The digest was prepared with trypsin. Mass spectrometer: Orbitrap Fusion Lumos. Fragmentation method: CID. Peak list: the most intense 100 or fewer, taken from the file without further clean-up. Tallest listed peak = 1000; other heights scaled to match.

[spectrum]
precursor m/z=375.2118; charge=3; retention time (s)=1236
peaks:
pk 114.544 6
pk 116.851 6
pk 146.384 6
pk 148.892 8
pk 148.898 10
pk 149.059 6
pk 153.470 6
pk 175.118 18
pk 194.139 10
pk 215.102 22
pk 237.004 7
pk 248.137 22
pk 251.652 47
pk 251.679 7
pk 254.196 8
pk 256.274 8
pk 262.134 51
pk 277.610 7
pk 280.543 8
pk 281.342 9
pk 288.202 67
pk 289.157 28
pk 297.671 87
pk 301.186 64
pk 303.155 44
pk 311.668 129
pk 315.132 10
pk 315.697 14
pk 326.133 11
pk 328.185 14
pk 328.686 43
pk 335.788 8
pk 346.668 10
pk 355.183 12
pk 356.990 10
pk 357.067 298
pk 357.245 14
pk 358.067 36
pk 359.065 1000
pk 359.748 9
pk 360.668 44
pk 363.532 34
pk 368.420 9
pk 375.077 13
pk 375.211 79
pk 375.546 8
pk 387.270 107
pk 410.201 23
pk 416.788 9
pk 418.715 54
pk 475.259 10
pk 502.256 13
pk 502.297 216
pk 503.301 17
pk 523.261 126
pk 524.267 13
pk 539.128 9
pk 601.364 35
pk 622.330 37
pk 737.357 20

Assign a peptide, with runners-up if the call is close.
- LHSGQVDVLR: 99%

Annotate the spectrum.
ion	m/z
y1	175.118
y3^2	194.139
internal VD	215.102
y4^2	251.652
b5^2	262.134
y2	288.202
y5^2	301.186
b6-NH3^2	303.155
b6^2	311.668
internal DVL	328.185
b7-NH3^2	360.668
p^3	375.211
p^3+i	375.546
y3	387.270
b8-NH3^2	410.201
b8^2	418.715
b9^2	475.259
y4	502.297
y4+i	503.301
b5	523.261
b5+i	524.267
y5	601.364
b6	622.330
b7	737.357

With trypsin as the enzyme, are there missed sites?
Missed sites: 0.